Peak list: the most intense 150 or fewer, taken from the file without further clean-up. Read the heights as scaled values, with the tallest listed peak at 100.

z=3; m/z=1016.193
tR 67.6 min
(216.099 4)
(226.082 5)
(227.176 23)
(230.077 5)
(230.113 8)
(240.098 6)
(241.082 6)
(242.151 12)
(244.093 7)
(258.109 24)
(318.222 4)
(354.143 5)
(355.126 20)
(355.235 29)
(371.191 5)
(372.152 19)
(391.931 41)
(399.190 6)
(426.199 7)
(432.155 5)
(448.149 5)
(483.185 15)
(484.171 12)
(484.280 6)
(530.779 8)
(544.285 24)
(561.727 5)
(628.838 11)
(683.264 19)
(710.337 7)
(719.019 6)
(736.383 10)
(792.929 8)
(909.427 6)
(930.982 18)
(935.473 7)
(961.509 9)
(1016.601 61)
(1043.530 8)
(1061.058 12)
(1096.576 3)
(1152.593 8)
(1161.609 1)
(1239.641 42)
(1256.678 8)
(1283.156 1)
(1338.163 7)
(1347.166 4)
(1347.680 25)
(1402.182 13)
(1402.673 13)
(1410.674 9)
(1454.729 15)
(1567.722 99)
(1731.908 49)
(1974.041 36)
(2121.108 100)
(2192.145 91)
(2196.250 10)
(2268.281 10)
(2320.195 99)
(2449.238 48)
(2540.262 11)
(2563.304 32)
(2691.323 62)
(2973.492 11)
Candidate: LIQENEQAFLEFINTPVTGTTRPGSQR
Probability: 0.99
Also possible: none
Modified residues: none
Chemical formula: C133H212N38O44
Cleavages seen: 15 of 26
From protein: UV excision repair protein RAD23 (Rad23, A9CBJ4)
Residues: 273-299
Organism: Schistosoma mansoni
Neutral mass: 3045.557 Da
Order taken from the database: N14-T15, P16-V17, T18-R22, P23-R27
Assignments: internal NT 216.099, internal EN-H2O 226.082, b2 227.176, internal QE-CO 230.113, internal QE-H2O 240.098, internal IQ 242.151, internal EN 244.093, internal QE 258.109, internal QEN-H2O 354.143, b3 355.235, internal IQE 371.191, internal QEN 372.152, b4 484.280, y10²⁺ 530.779, y5 544.285, y12²⁺ 628.838, b6-NH3 710.337, y14²⁺ 736.383, y15²⁺ 792.929, b8-NH3 909.427, y17²⁺ 930.982, y10-NH3 1043.530, y19²⁺ 1061.058, y20²⁺ 1096.576, y12-NH3 1239.641, y12 1256.678, y24-NH3²⁺ 1338.163, y25-NH3²⁺ 1402.182, y25-NH3²⁺ M+1 1402.673, y14-NH3 1454.729, y16 1731.908, y18 1974.041, y19 2121.108, y20 2192.145, y21 2320.195, y22 2449.238, y23 2563.304

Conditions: The sample was taken from Schistosoma mansoni. Experimental condition: material: esophageal fragment; time: adult, 45 days after mouse infection. Peptides were produced with trypsin as the protease.